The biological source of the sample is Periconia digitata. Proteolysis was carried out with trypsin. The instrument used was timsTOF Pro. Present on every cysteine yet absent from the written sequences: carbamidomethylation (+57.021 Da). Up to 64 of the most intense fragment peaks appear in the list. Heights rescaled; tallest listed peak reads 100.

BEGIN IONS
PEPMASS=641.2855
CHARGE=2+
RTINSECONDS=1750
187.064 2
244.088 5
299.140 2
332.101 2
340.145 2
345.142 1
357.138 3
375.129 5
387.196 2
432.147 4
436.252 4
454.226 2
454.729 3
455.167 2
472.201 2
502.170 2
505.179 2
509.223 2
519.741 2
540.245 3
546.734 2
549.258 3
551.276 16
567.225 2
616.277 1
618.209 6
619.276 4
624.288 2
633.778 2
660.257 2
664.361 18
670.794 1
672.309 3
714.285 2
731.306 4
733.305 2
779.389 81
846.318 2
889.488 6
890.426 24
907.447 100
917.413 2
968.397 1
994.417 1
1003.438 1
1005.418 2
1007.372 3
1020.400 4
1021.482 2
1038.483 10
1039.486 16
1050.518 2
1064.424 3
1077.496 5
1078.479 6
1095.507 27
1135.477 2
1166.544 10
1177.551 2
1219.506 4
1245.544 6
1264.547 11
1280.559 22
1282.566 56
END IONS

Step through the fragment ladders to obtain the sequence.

Precursor: m/z 641.2855; charge: 2+; neutral mass: 1280.556 Da.

In the y series, reading runs from the C-terminus and begins at water plus a proton (19.018):
y 436.252: +417.234 = a gap, left open
y 551.276: +115.024 = D
y 664.361: +113.085 = L/I
y 779.389: +115.028 = D
y 907.447: +128.058 = Q
y 1038.483: +131.036 = M
y 1095.507: +57.024 = G
y 1166.544: +71.037 = A
From the end of the y ladder to the whole peptide (MH+): 115.02 = D

Start at 1.007 (a proton) and follow the b series from the N-terminus:
b 244.088: +243.081 = possibly D + Q, or E + N (order not shown)
b 375.129: +131.041 = M
b 618.209: +243.080 = possibly D + Q, or E + N (order not shown)
b 731.306: +113.097 = L/I
b 846.318: +115.012 = D
b 1064.424: +218.106 = possibly A + F (order not shown)
b 1135.477: +71.053 = A
The whole peptide (MH+ - H2O) lies 128.08 above the last b ion, matching K

What the steps support is DAGMQDLD<gap 218.106>AK; they leave the rest open. L is written for L/I.

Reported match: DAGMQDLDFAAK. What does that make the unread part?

218.106: FA, 218.106 by calculation
Whole peptide: calculated 1280.571 Da, measured 1280.556.

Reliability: 0.99
Annotation: 436.252 y4, 551.276 y5, 664.361 y6, 779.389 y7, 907.447 y8, 454.226 y8++, 1038.483 y9, 519.741 y9++, 1095.507 y10, 1166.544 y11, 244.088 b3, 375.129 b4, 618.209 b6, 731.306 b7, 846.318 b8, 1064.424 b10, 1135.477 b11, 890.426 y8-NH3, 1077.496 y10-H2O, 1078.479 y10-NH3, 472.201 int(QDLD)